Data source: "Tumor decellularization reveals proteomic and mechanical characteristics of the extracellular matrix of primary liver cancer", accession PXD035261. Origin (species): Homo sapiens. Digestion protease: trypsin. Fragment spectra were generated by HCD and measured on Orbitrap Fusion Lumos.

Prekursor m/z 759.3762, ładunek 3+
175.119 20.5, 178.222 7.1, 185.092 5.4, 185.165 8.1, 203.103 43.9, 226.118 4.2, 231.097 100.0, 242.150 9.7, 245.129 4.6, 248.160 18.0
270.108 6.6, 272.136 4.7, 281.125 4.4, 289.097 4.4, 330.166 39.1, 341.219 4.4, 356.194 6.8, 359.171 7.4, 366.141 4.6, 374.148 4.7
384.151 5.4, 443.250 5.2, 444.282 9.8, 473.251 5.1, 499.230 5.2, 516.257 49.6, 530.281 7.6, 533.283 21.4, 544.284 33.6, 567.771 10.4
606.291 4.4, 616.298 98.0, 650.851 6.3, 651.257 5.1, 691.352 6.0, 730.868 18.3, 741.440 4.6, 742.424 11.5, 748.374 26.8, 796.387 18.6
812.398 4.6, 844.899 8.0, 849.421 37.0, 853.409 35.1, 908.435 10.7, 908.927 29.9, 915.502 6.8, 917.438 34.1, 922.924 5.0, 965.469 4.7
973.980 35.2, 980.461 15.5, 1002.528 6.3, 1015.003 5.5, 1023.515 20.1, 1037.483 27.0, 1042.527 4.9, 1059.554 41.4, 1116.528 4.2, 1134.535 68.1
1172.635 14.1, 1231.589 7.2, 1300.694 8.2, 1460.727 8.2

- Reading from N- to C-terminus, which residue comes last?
  Lysine, symbol K.

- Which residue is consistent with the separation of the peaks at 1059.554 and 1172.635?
  That is a gap of 113.081, so it matches leucine or isoleucine (L/I) (residue mass 113.084).

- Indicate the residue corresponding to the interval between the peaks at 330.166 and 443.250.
  They sit 113.084 apart, and that matches leucine or isoleucine (L/I) (residue mass 113.084).

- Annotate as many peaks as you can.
  231.10 b2, 203.10 a2, 1059.55 y10, 330.17 b3, 973.98 y17(2+), 853.41 y15(2+), 917.44 y16(2+), 908.93 y16-NH3(2+), 1023.52 y18(2+), 796.39 y14(2+), 730.87 y13(2+), 248.16 y2, 1172.64 y11, 908.44 y16-H2O(2+), 444.28 y4, 242.15 int. LQ, 1460.73 y13, 1300.69 y12, 844.90 y15-NH3(2+), 530.28 y10(2+), 356.19 int. LQN, 915.50 y8, 1002.53 y9, 650.85 y12(2+), 443.25 b4, 1042.53 y10-NH3, 374.15 int. QNM, 965.47 y17-NH3(2+), 289.10 int. C(+57.02)Q, 341.22 int. VLQ

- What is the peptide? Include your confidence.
  TEVLQNMC(+57.02)QIGSSNRNPVTK [99%]

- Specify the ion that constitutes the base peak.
  The peak at m/z 231.097 is b2: the first 2 residues (TE), charge 1+.

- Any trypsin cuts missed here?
  The missed-cleavage count is 1, with no cut after R15.

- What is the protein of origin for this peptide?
  Fibrillin-1 (FBN1, P35555), residues 2341 to 2360.